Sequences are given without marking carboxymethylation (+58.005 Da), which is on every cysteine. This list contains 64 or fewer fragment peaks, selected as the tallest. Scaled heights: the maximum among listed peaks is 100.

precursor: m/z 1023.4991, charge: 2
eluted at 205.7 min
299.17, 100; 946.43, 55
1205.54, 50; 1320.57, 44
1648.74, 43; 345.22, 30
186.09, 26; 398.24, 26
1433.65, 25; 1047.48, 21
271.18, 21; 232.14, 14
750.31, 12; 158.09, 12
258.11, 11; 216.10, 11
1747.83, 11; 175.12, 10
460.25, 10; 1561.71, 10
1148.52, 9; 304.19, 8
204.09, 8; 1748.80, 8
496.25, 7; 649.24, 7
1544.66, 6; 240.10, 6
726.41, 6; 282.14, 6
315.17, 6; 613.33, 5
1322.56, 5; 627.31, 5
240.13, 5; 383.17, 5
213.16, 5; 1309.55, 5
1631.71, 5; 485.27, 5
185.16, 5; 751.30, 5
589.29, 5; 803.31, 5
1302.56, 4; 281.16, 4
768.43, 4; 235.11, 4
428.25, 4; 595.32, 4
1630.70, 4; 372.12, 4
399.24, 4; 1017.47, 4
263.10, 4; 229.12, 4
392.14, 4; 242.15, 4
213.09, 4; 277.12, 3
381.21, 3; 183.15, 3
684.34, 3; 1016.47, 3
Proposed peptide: NALVSQLDGTTPVCEDIGR - 0.99
Mods: only the fixed ones
Calculated mass: 2044.9735 Da
Matched intensity: 81%
Bonds covered: 16 of 18
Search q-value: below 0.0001
Species: Callithrix jacchus
Precursor neutral mass: 2044.984 Da
What each peak is:
- 158.09: a_2
- 175.12: y_1
- 185.16: int LV-28
- 186.09: b_2
- 213.16: int LV
- 216.10: int SQ
- 229.12: int LD
- 232.14: y_2
- 242.15: int QL
- 271.18: a_3
- 281.16: b_3-18
- 282.14: b_3-17
- 299.17: b_3
- 315.17: int VSQ
- 345.22: y_3
- 381.21: b_4-17
- 398.24: b_4
- 428.25: int LVSQ
- 460.25: y_4
- 485.27: b_5
- 589.29: y_5
- 595.32: b_6-18
- 613.33: b_6
- 726.41: b_7
- 750.31: y_6
- 946.43: y_8
- 1047.48: y_9
- 1148.52: y_10
- 1205.54: y_11
- 1302.56: y_12-18
- 1320.57: y_12
- 1433.65: y_13
- 1561.71: y_14
- 1631.71: y_15-17
- 1648.74: y_15
- 1747.83: y_16

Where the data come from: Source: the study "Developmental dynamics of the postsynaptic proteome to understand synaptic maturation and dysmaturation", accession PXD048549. The study's record names Callithrix jacchus and Mus musculus. The study tracks how the protein composition of the postsynaptic density changes during brain development in mice (2 to 12 weeks) and common marmosets (0 to 24 months) using label-free proteomics of purified postsynaptic density fractions. This dataset holds a single marmoset brain run, so it supports no within-dataset comparison. Sample details: health: normal; time: adult; extract: postsynaptic density fraction. The digesting enzyme was trypsin. Instrument = Q Exactive HF-X; fragmentation = HCD.